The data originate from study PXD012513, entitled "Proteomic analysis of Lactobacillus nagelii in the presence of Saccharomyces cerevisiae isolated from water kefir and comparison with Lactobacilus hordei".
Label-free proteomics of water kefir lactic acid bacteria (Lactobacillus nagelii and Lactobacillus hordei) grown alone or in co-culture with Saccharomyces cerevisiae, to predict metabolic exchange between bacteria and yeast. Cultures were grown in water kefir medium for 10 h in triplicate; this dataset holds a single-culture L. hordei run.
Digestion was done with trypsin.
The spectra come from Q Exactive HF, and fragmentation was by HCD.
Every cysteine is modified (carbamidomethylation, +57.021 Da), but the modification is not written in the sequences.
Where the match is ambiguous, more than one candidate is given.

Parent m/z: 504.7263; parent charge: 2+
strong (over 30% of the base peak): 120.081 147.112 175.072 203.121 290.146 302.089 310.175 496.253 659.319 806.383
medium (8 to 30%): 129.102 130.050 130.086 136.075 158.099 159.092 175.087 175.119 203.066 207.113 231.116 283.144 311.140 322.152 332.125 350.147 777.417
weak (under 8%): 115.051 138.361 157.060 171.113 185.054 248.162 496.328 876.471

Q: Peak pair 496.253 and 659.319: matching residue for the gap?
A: The separation is 163.066, consistent with tyrosine (Y) at residue mass 163.063.

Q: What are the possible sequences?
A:
1) DSFYWYK, 0.99

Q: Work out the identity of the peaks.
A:
120.081 imm(F)
129.102 y1-18
130.086 y1-17
136.075 imm(Y)
147.112 y1
159.092 imm(W)
175.072 a2
185.054 b2-18
203.066 b2
283.144 FY-28 internal
310.175 y2
311.140 FY internal
322.152 YW-28 internal
332.125 b3-18
350.147 YW internal
496.253 y3
659.319 y4
806.383 y5

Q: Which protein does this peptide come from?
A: 6-phospho-beta-glucosidase (BSQ49_00615, A0A3Q8C8B9, Liquorilactobacillus hordei), residues 476 to 482 (other genes whose proteins hold it: 3).

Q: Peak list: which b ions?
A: b2.

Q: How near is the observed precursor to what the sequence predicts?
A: Using the theoretical m/z of 504.7267, one obtains an error of -0.8 ppm.